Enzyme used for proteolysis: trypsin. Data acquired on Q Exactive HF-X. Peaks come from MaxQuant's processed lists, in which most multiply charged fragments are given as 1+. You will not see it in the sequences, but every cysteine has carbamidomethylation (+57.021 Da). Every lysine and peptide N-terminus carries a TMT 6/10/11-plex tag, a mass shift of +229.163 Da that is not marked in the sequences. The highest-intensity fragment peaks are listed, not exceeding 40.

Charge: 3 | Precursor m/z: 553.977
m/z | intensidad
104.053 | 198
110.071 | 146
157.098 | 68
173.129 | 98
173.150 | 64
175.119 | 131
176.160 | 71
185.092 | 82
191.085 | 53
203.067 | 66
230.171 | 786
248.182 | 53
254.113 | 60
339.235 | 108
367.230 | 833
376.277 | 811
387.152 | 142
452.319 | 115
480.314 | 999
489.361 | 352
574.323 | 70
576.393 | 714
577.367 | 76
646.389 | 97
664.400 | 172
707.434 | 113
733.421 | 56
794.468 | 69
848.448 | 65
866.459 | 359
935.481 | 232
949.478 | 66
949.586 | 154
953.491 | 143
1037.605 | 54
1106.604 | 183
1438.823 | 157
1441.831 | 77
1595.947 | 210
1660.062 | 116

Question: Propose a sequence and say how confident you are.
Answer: HLPSSDSMSLK
Estimated confidence: high, 99%

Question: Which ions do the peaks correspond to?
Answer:
- 376.277: y1+
- 489.361: y2+
- 576.393: y3+
- 707.434: y4+
- 794.468: y5+
- 367.230: b1+
- 480.314: b2+
- 577.367: b3+
- 664.400: b4+
- 866.459: b6+
- 953.491: b7+
- 646.389: b4-H2O+
- 733.421: b5-H2O+
- 848.448: b6-H2O+
- 935.481: b7-H2O+
- 339.235: a1+
- 452.319: a2+
- 157.098: internal PS-CO
- 185.092: internal PS
- 203.067: internal SD
- 387.152: internal PSSD
- 104.053: imm. M
- 110.071: imm. H
- 230.171: cleaved tag